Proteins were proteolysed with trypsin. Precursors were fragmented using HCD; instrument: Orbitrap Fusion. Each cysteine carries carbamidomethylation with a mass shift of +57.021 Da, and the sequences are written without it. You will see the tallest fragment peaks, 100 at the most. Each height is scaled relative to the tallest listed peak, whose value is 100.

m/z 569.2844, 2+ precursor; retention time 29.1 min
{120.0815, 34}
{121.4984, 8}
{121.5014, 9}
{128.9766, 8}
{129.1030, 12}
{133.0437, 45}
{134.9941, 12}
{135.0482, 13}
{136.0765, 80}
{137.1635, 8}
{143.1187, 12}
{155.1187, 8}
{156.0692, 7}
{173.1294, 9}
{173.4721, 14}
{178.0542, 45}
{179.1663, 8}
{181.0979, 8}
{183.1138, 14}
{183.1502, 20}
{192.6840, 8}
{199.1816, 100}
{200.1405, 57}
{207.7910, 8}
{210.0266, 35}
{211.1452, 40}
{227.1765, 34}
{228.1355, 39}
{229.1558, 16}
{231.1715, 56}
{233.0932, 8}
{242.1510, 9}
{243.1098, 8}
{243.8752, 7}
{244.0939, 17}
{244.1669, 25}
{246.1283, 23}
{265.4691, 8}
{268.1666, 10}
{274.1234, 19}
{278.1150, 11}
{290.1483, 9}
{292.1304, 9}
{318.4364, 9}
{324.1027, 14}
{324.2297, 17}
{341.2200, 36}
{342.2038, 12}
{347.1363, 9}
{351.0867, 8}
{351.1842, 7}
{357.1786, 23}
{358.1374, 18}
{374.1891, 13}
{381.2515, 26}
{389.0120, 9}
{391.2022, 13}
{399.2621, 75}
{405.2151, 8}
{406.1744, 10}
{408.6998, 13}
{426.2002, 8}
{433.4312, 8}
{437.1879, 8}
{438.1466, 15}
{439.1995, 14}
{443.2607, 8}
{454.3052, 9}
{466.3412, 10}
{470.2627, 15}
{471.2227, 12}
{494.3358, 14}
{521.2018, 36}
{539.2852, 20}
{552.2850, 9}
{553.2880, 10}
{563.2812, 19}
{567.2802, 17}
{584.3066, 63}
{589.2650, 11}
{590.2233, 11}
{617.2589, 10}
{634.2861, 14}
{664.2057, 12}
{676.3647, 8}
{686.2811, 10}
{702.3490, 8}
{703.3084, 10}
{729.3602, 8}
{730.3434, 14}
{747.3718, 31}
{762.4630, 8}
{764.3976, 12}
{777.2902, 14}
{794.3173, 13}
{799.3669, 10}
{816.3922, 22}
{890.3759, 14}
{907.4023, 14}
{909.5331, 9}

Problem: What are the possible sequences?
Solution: LIDGANYCLV
Posterior probability: 99%
Other contenders: none

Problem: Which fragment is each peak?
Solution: a2 = 199.1816, Imm-Y = 136.0765, b6 = 584.3066, y2 = 231.1715, Imm-C(cam) = 133.0437, b2 = 227.1765, b7 = 747.3718, internal-IDGA = 357.1786, internal-DGAN = 358.1374, b6-17 = 567.2802, internal-DGA = 244.0939, b5 = 470.2627, internal-NYC = 438.1466, b8-17 = 890.3759, b8 = 907.4023, b7-17 = 730.3434, y3 = 391.2022, b3 = 342.2038, internal-GANY = 406.1744, internal-YCL = 437.1879, internal-GAN = 243.1098, b7-18 = 729.3602